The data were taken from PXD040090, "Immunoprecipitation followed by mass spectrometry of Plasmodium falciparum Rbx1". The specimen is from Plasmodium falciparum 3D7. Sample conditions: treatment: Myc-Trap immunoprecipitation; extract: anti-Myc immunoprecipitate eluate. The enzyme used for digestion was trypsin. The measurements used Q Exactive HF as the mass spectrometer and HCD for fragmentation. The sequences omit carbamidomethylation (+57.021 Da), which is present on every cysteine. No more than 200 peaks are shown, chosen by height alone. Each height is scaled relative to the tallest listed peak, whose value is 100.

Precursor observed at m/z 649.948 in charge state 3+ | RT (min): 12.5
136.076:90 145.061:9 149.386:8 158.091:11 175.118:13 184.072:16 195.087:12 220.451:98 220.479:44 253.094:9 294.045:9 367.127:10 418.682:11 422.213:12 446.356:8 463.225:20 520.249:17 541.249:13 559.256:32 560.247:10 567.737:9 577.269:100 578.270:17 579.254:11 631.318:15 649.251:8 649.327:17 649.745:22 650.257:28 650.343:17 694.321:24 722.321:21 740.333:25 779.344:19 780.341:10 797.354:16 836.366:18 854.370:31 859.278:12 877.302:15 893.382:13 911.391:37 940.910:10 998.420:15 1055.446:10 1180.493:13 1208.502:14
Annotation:
m/z 175.12: y(1)
m/z 463.23: y(5)
m/z 520.25: y(6)
m/z 577.27: y(7)
m/z 740.33: y(8)
m/z 797.35: y(9)
m/z 854.37: y(10)
m/z 911.39: y(11)
m/z 998.42: y(12)
m/z 1055.45: y(13)
m/z 559.26: b(7)
m/z 722.32: b(8)
m/z 779.34: b(9)
m/z 836.37: b(10)
m/z 418.68: b(10)++
m/z 893.38: b(11)
m/z 1208.50: b(16)
m/z 158.09: y(1)-NH3
m/z 560.25: y(7)-NH3
m/z 541.25: b(7)-H2O
m/z 567.74: b(15)-NH3++
m/z 694.32: a(8)
m/z 145.06: internal GS
m/z 136.08: imm. Y
m/z 578.27: y(7) iso1
m/z 780.34: b(9) iso1
Candidates:
1. RGGSGGSYGGGGSGGGYGGGSGSR [0.99]
Elemental formula: C75H114N30O32 | Backbone bonds with an ion: 14 of 23 | From protein: Keratin, type I cytoskeletal 9 (KRT9, P35527) | Residues: 490-513 | Taxon: Homo sapiens | Specificity: one end was not made by the enzyme | Residues whose order the peaks leave open: R1-S7, G20-S23